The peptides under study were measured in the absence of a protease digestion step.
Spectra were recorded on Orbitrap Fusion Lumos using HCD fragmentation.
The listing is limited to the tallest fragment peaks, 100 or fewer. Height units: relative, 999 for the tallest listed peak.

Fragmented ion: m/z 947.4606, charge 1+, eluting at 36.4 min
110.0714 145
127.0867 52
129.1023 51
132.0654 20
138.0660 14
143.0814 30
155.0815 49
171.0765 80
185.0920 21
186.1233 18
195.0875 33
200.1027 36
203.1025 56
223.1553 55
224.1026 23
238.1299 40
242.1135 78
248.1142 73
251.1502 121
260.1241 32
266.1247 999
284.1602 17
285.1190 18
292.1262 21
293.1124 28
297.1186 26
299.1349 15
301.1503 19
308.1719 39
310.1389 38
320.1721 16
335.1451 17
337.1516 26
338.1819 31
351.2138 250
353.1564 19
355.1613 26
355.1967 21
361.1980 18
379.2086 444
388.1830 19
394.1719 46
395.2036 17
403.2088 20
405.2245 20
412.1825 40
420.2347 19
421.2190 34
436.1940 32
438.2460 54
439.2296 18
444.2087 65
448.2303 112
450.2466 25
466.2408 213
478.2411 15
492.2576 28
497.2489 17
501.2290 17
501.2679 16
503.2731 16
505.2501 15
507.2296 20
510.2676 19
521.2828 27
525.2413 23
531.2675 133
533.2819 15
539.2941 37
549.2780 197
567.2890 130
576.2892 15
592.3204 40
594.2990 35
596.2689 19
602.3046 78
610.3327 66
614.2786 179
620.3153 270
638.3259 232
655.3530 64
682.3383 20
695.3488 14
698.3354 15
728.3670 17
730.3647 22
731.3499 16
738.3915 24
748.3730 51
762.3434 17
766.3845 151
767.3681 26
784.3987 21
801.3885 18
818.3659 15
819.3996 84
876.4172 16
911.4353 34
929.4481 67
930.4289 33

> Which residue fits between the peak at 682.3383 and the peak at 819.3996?
The step is 137.0613; histidine (H) has residue mass 137.0589 and matches it.

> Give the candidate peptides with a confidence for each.
AGHLSTAQY
Confidence: 99%

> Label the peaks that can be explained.
mz,ion
310.1389,y2
682.3383,y6
819.3996,y7
876.4172,y8
266.1247,b3
379.2086,b4
466.2408,b5
567.2890,b6
638.3259,b7
766.3845,b8
801.3885,y7-H2O
361.1980,b4-H2O
448.2303,b5-H2O
549.2780,b6-H2O
620.3153,b7-H2O
748.3730,b8-H2O
238.1299,a3
351.2138,a4
438.2460,a5
539.2941,a6
610.3327,a7
738.3915,a8
929.4481,p-H2O
930.4289,p-NH3
195.0875,int. GH
200.1027,int. AQ
223.1553,int. HL-CO
242.1135,int. STA-H2O
251.1502,int. HL
260.1241,int. STA
301.1503,int. TAQ
308.1719,int. GHL
320.1721,int. HLS-H2O
338.1819,int. HLS
388.1830,int. STAQ
395.2036,int. GHLS
439.2296,int. HLST
110.0714,imm(H)